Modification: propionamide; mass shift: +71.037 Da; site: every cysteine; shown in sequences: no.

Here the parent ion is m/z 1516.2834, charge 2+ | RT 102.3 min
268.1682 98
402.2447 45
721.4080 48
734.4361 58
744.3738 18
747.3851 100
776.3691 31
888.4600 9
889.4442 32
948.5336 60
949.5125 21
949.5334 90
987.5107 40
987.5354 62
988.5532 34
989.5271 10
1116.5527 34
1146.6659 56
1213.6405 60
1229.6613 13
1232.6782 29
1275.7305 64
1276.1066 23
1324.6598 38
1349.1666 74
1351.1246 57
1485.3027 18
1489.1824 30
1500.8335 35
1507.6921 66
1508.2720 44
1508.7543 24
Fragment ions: -
Peptide call: none found
Neutral mass: 3030.552 Da

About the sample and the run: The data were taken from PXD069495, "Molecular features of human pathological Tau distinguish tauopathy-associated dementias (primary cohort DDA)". The sample was taken from Homo sapiens. Experimental condition: material: cerebral cortex; clinical group: chronic traumatic encephalopathy; extract: sarkosyl-insoluble fraction. The digest was prepared with trypsin. Instrument: timsTOF Pro.